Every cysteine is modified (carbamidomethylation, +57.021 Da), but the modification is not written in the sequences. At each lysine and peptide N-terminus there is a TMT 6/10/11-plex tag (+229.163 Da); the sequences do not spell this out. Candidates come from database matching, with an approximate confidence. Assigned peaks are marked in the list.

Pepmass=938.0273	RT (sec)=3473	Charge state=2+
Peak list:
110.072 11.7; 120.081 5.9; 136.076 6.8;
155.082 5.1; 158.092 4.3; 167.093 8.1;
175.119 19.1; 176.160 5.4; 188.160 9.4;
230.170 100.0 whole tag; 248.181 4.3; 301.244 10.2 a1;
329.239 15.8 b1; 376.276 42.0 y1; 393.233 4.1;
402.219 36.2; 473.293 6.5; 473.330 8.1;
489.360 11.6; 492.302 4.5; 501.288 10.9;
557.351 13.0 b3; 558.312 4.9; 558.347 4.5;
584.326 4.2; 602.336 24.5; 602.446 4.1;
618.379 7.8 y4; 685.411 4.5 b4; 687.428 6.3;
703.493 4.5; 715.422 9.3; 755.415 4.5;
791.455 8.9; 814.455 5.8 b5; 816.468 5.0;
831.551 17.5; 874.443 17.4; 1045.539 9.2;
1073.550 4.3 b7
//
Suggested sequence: VIDQEMQAIGGQK
Estimated confidence: 99%
Calculated mass: 1874.0337 Da
Protein: Probable proline--tRNA ligase, mitochondrial (Pars2, Q8CFI5)
Species: Mus musculus
Probable second peptide in the scan: GDVTITNDGATILK (2+), giving b2 402.219, y2 489.360, b3 501.288, b4 602.336, y3 602.446, y4 703.493, b5 715.422, b6 816.468, y6 831.551, b8 1045.539

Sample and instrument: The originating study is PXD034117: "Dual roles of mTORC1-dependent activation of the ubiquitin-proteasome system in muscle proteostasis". This sample is of Mus musculus origin. Sample conditions: material: skeletal muscle. enzyme=trypsin. Instrument = Q Exactive HF.